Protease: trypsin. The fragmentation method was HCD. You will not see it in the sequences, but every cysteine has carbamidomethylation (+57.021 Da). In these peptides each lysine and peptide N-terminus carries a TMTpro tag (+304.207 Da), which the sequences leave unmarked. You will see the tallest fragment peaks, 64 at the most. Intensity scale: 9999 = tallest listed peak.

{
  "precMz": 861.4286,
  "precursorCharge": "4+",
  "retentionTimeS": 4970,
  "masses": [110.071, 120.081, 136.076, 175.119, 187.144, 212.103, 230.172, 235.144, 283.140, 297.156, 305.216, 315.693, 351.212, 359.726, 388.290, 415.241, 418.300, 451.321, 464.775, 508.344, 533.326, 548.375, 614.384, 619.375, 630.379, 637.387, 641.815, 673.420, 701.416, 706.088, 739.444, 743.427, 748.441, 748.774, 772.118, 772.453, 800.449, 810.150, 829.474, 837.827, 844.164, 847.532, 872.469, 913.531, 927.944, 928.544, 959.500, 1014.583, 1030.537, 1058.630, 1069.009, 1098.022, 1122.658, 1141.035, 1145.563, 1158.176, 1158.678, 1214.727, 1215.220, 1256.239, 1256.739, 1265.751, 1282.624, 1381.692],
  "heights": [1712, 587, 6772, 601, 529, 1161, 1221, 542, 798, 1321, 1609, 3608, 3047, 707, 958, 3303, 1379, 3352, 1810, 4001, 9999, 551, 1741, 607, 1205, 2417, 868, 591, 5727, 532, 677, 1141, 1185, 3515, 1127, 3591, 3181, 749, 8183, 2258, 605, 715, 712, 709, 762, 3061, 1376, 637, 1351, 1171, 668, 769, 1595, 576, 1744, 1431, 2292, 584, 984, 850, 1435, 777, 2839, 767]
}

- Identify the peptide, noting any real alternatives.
  LDPAQVYASGPNAWDTAVHDASEEYK (90%)

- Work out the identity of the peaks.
  H immonium = 110.07; Y immonium = 136.08; int(PN) = 212.10; int(PNA) = 283.14; int(PAQ) = 297.16; whole tag = 305.22; b1 = 418.30; y1 = 451.32; b2 = 533.33; y2 = 614.38; b3 = 630.38; y8++ = 641.82; a4 = 673.42; b4 = 701.42; y3 = 743.43; b5 = 829.47; y4 = 872.47; y13++ = 927.94; b6 = 928.54; y5 = 959.50; y6 = 1030.54; y16++ = 1069.01; y18++ = 1141.04; y7 = 1145.56; y8 = 1282.62; y9 = 1381.69

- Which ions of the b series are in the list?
  b1, b2, b3, b4, b5 and b6.

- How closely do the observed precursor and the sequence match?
  Against the calculated m/z of 861.4316, the error is -3.5 ppm.

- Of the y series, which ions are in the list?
  y1, y2, y3, y4, y5, y6, y7, y8, y9, y13, y16 and y18.